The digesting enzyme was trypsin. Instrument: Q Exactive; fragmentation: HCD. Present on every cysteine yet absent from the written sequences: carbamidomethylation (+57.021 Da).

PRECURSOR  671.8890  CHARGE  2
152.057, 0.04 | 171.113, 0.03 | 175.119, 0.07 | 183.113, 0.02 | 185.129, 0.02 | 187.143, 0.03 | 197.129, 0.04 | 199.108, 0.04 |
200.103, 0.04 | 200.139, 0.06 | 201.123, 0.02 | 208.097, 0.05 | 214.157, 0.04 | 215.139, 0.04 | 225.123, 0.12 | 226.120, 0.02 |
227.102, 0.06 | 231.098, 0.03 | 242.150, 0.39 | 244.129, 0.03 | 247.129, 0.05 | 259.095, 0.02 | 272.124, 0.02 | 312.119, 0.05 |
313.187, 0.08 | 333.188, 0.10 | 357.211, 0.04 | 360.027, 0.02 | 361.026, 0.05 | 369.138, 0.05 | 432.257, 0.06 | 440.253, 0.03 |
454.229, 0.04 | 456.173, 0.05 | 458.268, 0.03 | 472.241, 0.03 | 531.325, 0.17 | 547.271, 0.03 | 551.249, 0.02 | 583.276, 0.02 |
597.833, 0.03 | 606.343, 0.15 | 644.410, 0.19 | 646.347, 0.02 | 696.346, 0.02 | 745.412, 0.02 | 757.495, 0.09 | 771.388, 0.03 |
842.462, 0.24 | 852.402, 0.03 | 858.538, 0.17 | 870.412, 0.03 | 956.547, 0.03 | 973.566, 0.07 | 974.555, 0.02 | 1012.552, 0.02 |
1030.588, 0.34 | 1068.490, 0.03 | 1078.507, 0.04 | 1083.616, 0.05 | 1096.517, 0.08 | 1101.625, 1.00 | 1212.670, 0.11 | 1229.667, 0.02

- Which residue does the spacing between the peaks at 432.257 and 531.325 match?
  The gap amounts to 99.068; the matching residue is valine (V) at residue mass 99.068.

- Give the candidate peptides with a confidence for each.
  {"IQAGDTLIVVGTR": "confident, 99%"}

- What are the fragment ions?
  y1 175.119, internal TL-CO 187.143, internal TL-H2O 197.129, internal QA 200.103, a2 214.157, internal TL 215.139, b2-NH3 225.123, b2 242.150, b3 313.187, y3 333.188, internal VVGT 357.211, y4 432.257, y5 531.325, y12-H2O²⁺ 606.343, y6 644.410, y7 757.495, y8 858.538, y9-NH3 956.547, y9 973.566, y10 1030.588, y11-H2O 1083.616, y11 1101.625

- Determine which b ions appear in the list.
  b2 and b3.

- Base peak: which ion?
  The peak at m/z 1101.625 is y11: the last 11 residues (AGDTLIVVGTR), charge 1+.

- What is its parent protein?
  RCK C-terminal domain-containing protein (aq_2028, O67822), residues 142 to 154.